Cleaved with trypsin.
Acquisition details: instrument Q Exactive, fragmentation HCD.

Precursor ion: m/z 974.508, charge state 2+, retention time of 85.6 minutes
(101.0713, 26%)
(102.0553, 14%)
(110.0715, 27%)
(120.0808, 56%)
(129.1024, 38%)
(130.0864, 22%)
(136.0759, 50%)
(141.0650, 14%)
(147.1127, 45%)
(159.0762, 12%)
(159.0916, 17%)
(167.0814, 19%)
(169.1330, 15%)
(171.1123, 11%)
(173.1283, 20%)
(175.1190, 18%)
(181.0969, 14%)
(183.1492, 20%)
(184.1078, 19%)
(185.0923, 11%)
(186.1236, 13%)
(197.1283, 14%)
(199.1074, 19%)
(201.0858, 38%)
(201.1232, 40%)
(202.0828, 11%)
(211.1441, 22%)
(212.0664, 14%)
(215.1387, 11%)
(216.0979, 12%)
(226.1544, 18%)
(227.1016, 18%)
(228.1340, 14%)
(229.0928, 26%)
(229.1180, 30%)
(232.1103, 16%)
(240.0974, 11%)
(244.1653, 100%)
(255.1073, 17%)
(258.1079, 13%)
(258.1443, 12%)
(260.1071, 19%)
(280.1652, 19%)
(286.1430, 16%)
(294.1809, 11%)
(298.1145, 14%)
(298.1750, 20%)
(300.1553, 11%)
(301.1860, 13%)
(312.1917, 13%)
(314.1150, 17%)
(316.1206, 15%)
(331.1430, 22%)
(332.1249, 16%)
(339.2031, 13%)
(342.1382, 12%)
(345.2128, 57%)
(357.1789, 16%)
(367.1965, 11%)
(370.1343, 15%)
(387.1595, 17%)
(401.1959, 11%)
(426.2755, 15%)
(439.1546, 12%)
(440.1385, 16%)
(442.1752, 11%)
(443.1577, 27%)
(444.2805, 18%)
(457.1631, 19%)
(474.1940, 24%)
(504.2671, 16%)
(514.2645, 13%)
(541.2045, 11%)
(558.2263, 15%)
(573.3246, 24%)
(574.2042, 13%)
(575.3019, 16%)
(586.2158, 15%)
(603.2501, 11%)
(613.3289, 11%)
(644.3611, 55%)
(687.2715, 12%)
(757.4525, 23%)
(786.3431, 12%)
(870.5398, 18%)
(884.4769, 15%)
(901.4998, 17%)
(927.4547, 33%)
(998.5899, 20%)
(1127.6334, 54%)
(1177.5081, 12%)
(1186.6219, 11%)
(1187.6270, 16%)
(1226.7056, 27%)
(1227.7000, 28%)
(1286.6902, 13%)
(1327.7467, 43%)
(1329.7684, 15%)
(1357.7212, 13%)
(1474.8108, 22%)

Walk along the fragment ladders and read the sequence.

Converting the precursor at m/z 974.508 (2+) to neutral mass gives 1947.001 Da.

Here is the y series, read from the C-terminus and starting from water plus a proton (19.018):
y1 147.1127: +128.0949 = K
y2 244.1653: +97.0526 = P
y3 345.2128: +101.0475 = T
y4 444.2805: +99.0677 = V
y5 573.3246: +129.0441 = E
y6 644.3611: +71.0365 = A
y7 757.4525: +113.0914 = L/I
y9 998.5899: +241.1374 = possibly L/I + Q (order not shown)
y10 1127.6334: +129.0435 = E
y11 1226.7056: +99.0722 = V
y12 1327.7467: +101.0411 = T
y13 1474.8108: +147.0641 = F
Spacing between the final y ion and MH+: 473.20 = a gap (residues unknown)

b ladder as read from the N-terminus, with a proton (1.007) as the base:
b2 159.0762: +158.0689 = possibly A + S, or G + T (order not shown)
b4 387.1595: +228.0833 = possibly M + P, or N + N (order not shown)
b5 474.1940: +87.0345 = S

Partial sequence: [158.0689][228.0833]SFTVE[241.1374]LAEVTPK. I and L are not distinguished.

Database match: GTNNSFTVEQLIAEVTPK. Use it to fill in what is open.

GT weighs 158.069, for the gap of 158.0689.
NN weighs 228.086, for the gap of 228.0833.
QL weighs 241.143, for the gap of 241.1374.
Total: 1946.995 Da calculated, 1947.001 Da from the precursor.

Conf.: confident
Fragment matches:
m/z 101.0713: Q immonium
m/z 102.0553: E immonium
m/z 120.0808: F immonium
m/z 129.1024: y1-H2O
m/z 130.0864: y1-NH3
m/z 141.0650: b2-H2O
m/z 147.1127: y1
m/z 159.0762: b2
m/z 226.1544: y2-H2O
m/z 244.1653: y2
m/z 255.1073: b3-H2O
m/z 280.1652: internal VTP-H2O
m/z 298.1750: internal VTP
m/z 300.1553: internal AEV
m/z 345.2128: y3
m/z 357.1789: internal VEQ
m/z 370.1343: b4-NH3
m/z 387.1595: b4
m/z 426.2755: y4-H2O
m/z 444.2805: y4
m/z 457.1631: b5-NH3
m/z 474.1940: b5
m/z 573.3246: y5
m/z 603.2501: b6-H2O
m/z 644.3611: y6
m/z 757.4525: y7
m/z 998.5899: y9
m/z 1127.6334: y10
m/z 1226.7056: y11
m/z 1227.7000: y11 13C
m/z 1327.7467: y12
m/z 1474.8108: y13